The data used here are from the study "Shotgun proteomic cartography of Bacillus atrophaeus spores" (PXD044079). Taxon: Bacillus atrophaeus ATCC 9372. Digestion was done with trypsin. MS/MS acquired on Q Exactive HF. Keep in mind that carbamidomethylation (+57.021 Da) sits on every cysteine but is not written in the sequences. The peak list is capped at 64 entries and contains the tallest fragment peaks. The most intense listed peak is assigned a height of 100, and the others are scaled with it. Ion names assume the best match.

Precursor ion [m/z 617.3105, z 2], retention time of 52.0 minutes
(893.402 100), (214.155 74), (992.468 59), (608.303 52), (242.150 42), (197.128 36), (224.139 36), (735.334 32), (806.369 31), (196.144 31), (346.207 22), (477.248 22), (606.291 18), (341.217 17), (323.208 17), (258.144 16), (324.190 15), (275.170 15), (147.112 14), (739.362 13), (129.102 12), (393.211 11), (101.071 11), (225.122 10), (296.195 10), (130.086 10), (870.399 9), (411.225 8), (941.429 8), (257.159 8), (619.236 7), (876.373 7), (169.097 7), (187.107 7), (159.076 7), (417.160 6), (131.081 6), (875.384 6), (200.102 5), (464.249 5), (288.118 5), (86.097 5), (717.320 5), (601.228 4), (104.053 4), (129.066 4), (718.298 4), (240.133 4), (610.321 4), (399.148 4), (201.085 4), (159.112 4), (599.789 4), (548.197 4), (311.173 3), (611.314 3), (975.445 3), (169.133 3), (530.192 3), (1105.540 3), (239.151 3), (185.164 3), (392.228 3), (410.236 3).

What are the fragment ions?
147.112 (y1) | 275.170 (y2) | 346.207 (y3) | 477.248 (y4) | 606.291 (y5) | 735.334 (y6) | 806.369 (y7) | 893.402 (y8) | 992.468 (y9) | 242.150 (b2) | 341.217 (b3) | 129.102 (y1-H2O) | 130.086 (y1-NH3) | 257.159 (y2-H2O) | 258.144 (y2-NH3) | 717.320 (y6-H2O) | 718.298 (y6-NH3) | 875.384 (y8-H2O) | 876.373 (y8-NH3) | 975.445 (y9-NH3) | 224.139 (b2-H2O) | 225.122 (b2-NH3) | 323.208 (b3-H2O) | 324.190 (b3-NH3) | 410.236 (b4-H2O) | 411.225 (b4-NH3) | 610.321 (b6-H2O) | 739.362 (b7-H2O) | 870.399 (b8-H2O) | 941.429 (b9-H2O) | 101.071 (a1) | 214.155 (a2) | 608.303 (p-H2O++) | 131.081 (internal SA-CO) | 159.076 (internal SA) | 159.112 (internal VS-CO) | 169.097 (internal VS-H2O) | 187.107 (internal VS) | 200.102 (internal AQ) | 201.085 (internal AE) | 288.118 (internal SAE) | 417.160 (internal SAEE) | 86.097 (Imm-L/I) | 104.053 (Imm-M)

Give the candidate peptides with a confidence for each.
#1 QLVSAEEMAQK [very strong]

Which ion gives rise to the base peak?
At m/z 893.402 the ion is y8, which denotes the last 8 residues (SAEEMAQK), charge 1+.